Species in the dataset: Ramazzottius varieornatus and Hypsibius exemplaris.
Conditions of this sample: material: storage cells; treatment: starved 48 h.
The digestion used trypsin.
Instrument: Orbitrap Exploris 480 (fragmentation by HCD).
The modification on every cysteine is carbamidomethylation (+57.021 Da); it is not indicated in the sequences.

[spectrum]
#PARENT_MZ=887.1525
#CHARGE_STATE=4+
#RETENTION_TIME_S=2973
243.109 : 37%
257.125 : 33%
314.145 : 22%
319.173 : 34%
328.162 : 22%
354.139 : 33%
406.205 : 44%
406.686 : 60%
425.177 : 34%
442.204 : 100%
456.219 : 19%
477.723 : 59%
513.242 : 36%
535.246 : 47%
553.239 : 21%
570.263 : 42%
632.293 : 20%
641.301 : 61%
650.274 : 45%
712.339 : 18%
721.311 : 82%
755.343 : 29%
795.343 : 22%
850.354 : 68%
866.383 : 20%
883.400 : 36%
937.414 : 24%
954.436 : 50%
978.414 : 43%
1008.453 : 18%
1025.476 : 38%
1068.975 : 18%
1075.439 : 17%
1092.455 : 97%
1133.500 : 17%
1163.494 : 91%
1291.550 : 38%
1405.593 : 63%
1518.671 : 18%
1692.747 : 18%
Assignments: 319.17 y3 | 406.21 y4 | 535.25 y5 | 650.27 y6 | 721.31 y7 | 850.35 y8 | 978.41 y9 | 1092.46 y10 | 1163.49 y11 | 1291.55 y12 | 1405.59 y13 | 1518.67 y14 | 1692.75 y16 | 1068.98 y22^2 | 243.11 b2 | 442.20 b4 | 570.26 b5 | 755.34 b7 | 883.40 b9 | 954.44 b10 | 1025.48 b11 | 354.14 b3-NH3 | 425.18 b4-NH3 | 553.24 b5-NH3 | 795.34 b8-NH3 | 866.38 b9-NH3 | 937.41 b10-NH3 | 1008.45 b11-NH3 | 257.13 int AQG | 314.15 int NQA | 328.16 int QAQ
Shortlist:
* QNQAQGQGAAAGQAGAGGVGSSSSLNQANQEADESGSR, 0.98
Share of listed intensity explained: 81%; Bond coverage: 21 of 37; Source protein: Uncharacterized protein (RvY_08490-2, A0A1D1VF63); Protein positions: 154-191; Order not shown by the fragments: Q1-N2, Q3-A4, G6-Q7, G8-A9, G12-A16, G17-S22, G36-R38